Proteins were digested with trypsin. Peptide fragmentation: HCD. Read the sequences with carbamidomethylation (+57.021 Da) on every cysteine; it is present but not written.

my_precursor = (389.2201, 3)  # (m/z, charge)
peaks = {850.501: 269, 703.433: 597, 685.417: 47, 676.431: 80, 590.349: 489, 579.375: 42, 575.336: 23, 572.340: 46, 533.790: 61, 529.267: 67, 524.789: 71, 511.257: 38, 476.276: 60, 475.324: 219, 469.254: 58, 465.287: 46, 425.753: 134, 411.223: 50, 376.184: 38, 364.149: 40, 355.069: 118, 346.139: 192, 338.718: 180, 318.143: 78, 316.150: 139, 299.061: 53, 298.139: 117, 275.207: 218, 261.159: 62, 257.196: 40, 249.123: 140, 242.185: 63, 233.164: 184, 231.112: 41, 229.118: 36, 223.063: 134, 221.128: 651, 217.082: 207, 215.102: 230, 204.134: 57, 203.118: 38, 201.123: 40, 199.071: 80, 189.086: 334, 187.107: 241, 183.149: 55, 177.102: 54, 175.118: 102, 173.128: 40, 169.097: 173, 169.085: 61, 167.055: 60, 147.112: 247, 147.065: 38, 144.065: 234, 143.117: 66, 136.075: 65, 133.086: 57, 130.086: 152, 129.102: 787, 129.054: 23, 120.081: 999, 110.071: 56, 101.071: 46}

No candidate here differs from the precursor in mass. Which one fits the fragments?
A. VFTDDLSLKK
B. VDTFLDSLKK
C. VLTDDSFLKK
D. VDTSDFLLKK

B fits best. b and y ions with a match: 5 for A, 11 for B, 3 for C and 8 for D.

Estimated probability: 99%
Peak assignments: 120.08 [immonium F] | 129.10 [y1-H2O] | 130.09 [y1-NH3] | 147.11 [y1] | 173.13 [SL-CO internal] | 187.11 [a2] | 189.09 [DT-CO internal] | 199.07 [DT-H2O internal] | 201.12 [SL internal] | 215.10 [b2] | 217.08 [DT internal] | 221.13 [TF-CO internal] | 229.12 [LD internal] | 231.11 [TF-H2O internal] | 233.16 [FL-CO internal] | 242.19 [LK internal] | 249.12 [TF internal] | 257.20 [y2-H2O] | 261.16 [FL internal] | 275.21 [y2] | 298.14 [b3-H2O] | 316.15 [b3] | 346.14 [DTF-H2O internal] | 364.15 [DTF internal] | 376.18 [FLD internal] | 425.75 [y7++] | 475.32 [y4] | 476.28 [y8++] | 524.79 [y9-H2O++] | 533.79 [y9++] | 572.34 [y5-H2O] | 590.35 [y5] | 685.42 [y6-H2O] | 703.43 [y6] | 850.50 [y7]